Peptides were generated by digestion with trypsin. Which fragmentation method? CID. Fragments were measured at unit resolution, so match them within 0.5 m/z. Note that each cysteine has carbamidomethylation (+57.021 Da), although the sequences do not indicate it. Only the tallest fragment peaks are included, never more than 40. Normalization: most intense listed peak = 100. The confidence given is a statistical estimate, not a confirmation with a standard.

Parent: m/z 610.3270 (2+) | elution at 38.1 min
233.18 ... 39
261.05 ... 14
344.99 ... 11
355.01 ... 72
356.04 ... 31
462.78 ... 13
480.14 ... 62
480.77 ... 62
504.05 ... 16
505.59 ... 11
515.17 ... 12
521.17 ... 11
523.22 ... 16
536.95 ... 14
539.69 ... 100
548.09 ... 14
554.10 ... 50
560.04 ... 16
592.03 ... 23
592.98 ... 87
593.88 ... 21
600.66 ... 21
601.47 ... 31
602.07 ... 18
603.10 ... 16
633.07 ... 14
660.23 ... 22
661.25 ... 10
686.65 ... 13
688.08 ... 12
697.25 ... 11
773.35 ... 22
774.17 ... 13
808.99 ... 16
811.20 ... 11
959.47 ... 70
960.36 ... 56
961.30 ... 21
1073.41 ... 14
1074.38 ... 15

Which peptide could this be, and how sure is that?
{"FIGELHNYVK": "confident, 99%"}

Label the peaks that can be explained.
* 233.18 = a2
* 261.05 = b2
* 480.14 = y8 2+
* 523.22 = y4
* 536.95 = y9 2+
* 601.47 = prec-H2O 2+
* 660.23 = y5
* 661.25 = y5 iso1
* 697.25 = b6
* 773.35 = y6
* 774.17 = y6 iso1
* 811.20 = b7
* 959.47 = y8
* 1073.41 = b9

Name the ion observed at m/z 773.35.
What appears at m/z 773.35 is y6, namely the last 6 residues (LHNYVK), charge 1+.

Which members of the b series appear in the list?
b2, b6, b7 and b9.

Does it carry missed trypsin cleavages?
Zero missed sites.

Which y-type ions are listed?
y4, y5, y6, y8 and y9.